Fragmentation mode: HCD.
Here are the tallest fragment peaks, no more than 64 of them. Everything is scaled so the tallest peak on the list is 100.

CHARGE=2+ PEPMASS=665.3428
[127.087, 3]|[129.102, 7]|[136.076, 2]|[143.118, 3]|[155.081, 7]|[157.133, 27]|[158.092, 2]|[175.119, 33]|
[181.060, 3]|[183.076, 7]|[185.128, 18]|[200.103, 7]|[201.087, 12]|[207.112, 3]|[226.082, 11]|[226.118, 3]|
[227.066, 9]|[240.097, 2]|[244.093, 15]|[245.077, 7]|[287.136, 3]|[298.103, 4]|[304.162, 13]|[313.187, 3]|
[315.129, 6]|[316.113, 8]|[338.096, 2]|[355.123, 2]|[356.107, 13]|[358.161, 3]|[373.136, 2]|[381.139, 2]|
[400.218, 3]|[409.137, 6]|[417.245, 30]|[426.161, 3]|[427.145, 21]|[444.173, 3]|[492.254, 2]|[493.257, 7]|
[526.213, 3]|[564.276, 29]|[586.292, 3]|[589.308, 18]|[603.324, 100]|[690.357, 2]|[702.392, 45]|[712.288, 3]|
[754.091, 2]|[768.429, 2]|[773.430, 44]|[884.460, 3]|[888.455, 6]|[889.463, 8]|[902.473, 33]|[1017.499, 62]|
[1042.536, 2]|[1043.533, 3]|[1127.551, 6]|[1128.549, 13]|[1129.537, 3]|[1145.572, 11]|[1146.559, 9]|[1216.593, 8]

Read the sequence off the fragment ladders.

Taking the precursor at m/z 665.3428 with its charge of 2+, we get a neutral mass of 1328.671 Da.

y-ion series, C-terminus onward, starting at 19.018 (water plus a proton):
y1 175.119: +156.101 = R
y2 304.162: +129.043 = E
y3 417.245: +113.083 = L/I
y4 603.324: +186.079 = W
y5 702.392: +99.068 = V
y6 773.430: +71.038 = A
y7 902.473: +129.043 = E
y8 1017.499: +115.026 = D
y10 1216.593: +199.094 = a mass that would fit A + Q
Gap between the last y ion and the whole peptide (MH+): 113.09 = L/I

Beginning at a proton (1.007), read the b ions from the N-terminus:
b2 185.128: +184.121 = a mass that would fit A + L/I
b3 313.187: +128.059 = Q

From b 185.128, y 1216.593 and the neutral mass: 71.04 = A

For the matched peptide, LAQDEAVWLER, the calculated mass is 1328.672 Da. Telling L from I takes more than these masses.

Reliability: 0.99
Assignments: 157.133 -> a2; 158.092 -> y1-NH3; 175.119 -> y1; 183.076 -> int EA-H2O; 185.128 -> b2; 200.103 -> int AQ; 201.087 -> int EA; 227.066 -> int DE-H2O; 244.093 -> int QD; 245.077 -> int DE; 287.136 -> y2-NH3; 298.103 -> int DEA-H2O; 304.162 -> y2; 313.187 -> b3; 315.129 -> int AQD; 316.113 -> int DEA; 355.123 -> int QDE-H2O; 373.136 -> int QDE; 400.218 -> y3-NH3; 417.245 -> y3; 444.173 -> int AQDE; 564.276 -> y9-H2O(2+); 586.292 -> y4-NH3; 603.324 -> y4; 702.392 -> y5; 773.430 -> y6; 884.460 -> y7-H2O; 902.473 -> y7; 1017.499 -> y8; 1127.551 -> y9-H2O; 1216.593 -> y10